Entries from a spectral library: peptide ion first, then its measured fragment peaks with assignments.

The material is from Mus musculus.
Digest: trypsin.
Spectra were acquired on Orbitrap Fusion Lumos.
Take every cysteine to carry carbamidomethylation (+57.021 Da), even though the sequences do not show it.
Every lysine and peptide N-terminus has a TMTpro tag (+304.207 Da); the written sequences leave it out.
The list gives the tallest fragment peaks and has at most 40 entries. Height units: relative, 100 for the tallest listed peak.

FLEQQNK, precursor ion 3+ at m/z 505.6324
181.060 2
194.647 3
212.103 2
223.071 2
226.082 3
230.170 8
232.176 2
239.113 3
240.097 17 internal EQ-H2O
258.108 3 internal EQ
305.214 30 intact tag
337.113 4
338.097 3
338.208 4
351.129 4
388.287 22
393.724 2
403.124 2
424.287 20 a1
451.280 3
451.319 37 y1
452.282 95 b1
461.303 4
537.371 11 a2
548.335 7 y2-NH3
564.362 4
565.365 100 b2
592.325 3
659.367 2
666.414 8 a3
676.393 10 b3-H2O
693.419 7 y3
694.408 48 b3
711.435 4
787.425 3
794.471 3 a4
803.468 3 y4-H2O
804.453 3 b4-H2O
822.466 8 b4
898.456 2
P(correct): 99%

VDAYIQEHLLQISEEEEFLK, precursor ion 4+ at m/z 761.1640
110.071 13 Imm-H
120.080 32 Imm-F
136.075 10 Imm-Y
213.087 5
217.081 6 internal SE
230.170 13
241.081 13 internal EE-H2O
259.091 12 internal EE
305.214 13 intact tag
323.224 6
388.287 7
404.282 6 b1
418.297 8
450.316 5
451.319 100 y1
519.309 9 b2
564.403 46 y2
590.345 8 b3
711.470 17 y3
753.408 18 b4
866.491 12 b5
994.550 9 b6
1123.592 25 b7
1232.656 21 a8
1237.573 11
1260.651 56 b8
1345.739 7 a9
1366.625 5
1373.735 58 b9
1486.819 46 b10
1503.845 13
1586.881 8 a11
1614.877 72 b11
1727.959 18 b12
1796.981 14 b13-H2O
1926.023 9 b14-H2O
1944.035 6 b14
2073.076 8 b15
2124.034 5
2202.119 6 b16
P(correct): 99%

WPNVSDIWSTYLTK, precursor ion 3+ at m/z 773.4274
120.080 11
136.075 17 Imm-Y
159.091 46 Imm-W
175.118 6
212.102 7 internal PN
230.170 13
305.214 14 intact tag
323.223 5
388.288 8
404.282 8
418.297 6
451.319 57 y1
463.298 14 a1
475.319 10
491.293 79 b1
495.219 8
513.229 9 internal PNVSD
546.359 12
552.366 61 y2
574.387 18
659.439 5
665.450 33 y3
687.471 17
702.387 61 b3
756.435 5
775.429 6
800.555 5
801.456 30 b4
828.512 13 y4
862.475 8
888.485 7 b5
929.560 7 y5
972.577 6
985.503 7 b6-H2O
1003.513 100 b6
1016.586 7 y6
1088.604 5 a7
1116.596 44 b7
1242.641 5
1302.678 16 b8
P(correct): 99%

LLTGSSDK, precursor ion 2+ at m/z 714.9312
110.071 64
120.080 18
136.075 12
156.076 17
175.118 12
184.107 15
212.102 43
230.169 64
232.176 12
305.213 75 intact tag
323.224 21
388.287 23
390.302 53 a1
418.297 100 b1
420.240 43
451.319 57 y1
490.794 13
503.277 15
505.328 27
531.381 47 b2
565.361 19
567.309 24
614.418 24 b3-H2O
616.360 25
632.428 57 b3
636.398 20
660.272 14
682.921 27
689.450 25 b4
729.443 20
740.408 16 y4
741.492 12
769.485 14
800.479 13
811.445 23
1011.559 16 y7
1207.708 13
1209.715 46
1270.724 21
1273.731 21
P(correct): 98%

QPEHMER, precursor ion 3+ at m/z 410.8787
110.071 100 Imm-H
112.087 6 Imm-R-NH3
115.086 6
116.070 8
120.068 4
136.075 6
158.092 16 y1-NH3
175.118 54 y1
193.108 8
197.128 6
199.107 4
221.103 5
230.170 6
248.193 4
249.097 8 internal EH-H2O
267.108 5 internal EH
269.106 10 internal HM
269.124 6
287.134 5 y2-NH3
304.161 6 y2
305.214 28 intact tag
306.192 5
322.240 14
362.235 4
380.138 6 internal EHM-H2O
398.148 4 internal EHM
403.229 6
405.277 11 a1
420.241 5
433.272 35 b1
435.201 17 y3
451.319 7
506.234 5
547.366 12
571.284 4
572.260 17 y4
588.309 4
665.377 6
701.302 4 y5
798.354 8 y6
P(correct): 99%

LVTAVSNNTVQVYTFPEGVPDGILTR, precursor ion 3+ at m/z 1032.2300
110.071 21
120.080 19 Imm-F
136.075 16 Imm-Y
175.118 29 y1
181.587 15
227.102 9 internal PE
228.134 11 internal VQ
230.170 19
284.123 15 internal PEG
305.213 20 intact tag
323.224 15
336.223 12
355.197 24
383.192 14 internal PEGV
388.287 9
418.297 30 b1
428.235 10
451.319 26
517.366 33 b2
542.290 10
548.371 9
559.355 100 y5
604.361 11
618.413 32 b3
689.450 77 b4
741.419 11
771.434 41 y7
788.518 83 b5
875.550 28 b6
927.523 12 y9
928.527 12 y9 iso1
989.591 13 b7
1045.557 13
1103.632 11 b8
1153.618 92 y11
1186.671 48 b9-H2O
1204.683 47 b9
1300.684 20 y12
1401.734 20 y13
1564.797 16 y14
P(correct): 99%